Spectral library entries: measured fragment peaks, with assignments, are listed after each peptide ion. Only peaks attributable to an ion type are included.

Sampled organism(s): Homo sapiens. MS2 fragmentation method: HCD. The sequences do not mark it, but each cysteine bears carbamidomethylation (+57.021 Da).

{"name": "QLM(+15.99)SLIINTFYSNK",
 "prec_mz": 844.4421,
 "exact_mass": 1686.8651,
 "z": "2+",
 "peak_list": {"101.071": [346, "a1"], "120.081": [798, "imm F"], "129.102": [999, "y1-H2O"], "130.086": [264, "y1-NH3"], "136.076": [611, "imm Y"], "147.113": [516, "y1"], "173.128": [189, "int(SL-CO)"], "199.180": [198, "int(LI-CO)"], "201.123": [222, "int(SL)"], "214.155": [757, "a2"], "217.064": [161, "int(M(+15.99)S-H2O)"], "224.139": [373, "b2-H2O"], "225.120": [129, "b2-NH3"], "227.175": [169, "int(LI)"], "228.134": [141, "int(IN)"], "235.075": [246, "int(M(+15.99)S)"], "242.150": [493, "b2"], "261.156": [338, "y2"], "325.186": [236, "b3-CH4SO"], "348.191": [600, "y3"], "371.174": [190, "b3-H2O"], "372.158": [823, "b3-NH3"], "389.184": [248, "b3"], "459.190": [384, "b4-NH3"], "511.251": [578, "y4"], "571.288": [159, "b5-H2O"], "572.278": [213, "b5-NH3"], "658.323": [210, "y5"], "684.379": [172, "b6-H2O"], "759.361": [278, "y6"], "835.434": [407, "prec-H2O(2+)"], "873.409": [572, "y7"], "969.471": [126, "y8-NH3"], "986.494": [884, "y8"], "1099.578": [744, "y9"], "1212.663": [133, "y10"], "1299.694": [281, "y11"]}}
How sure: high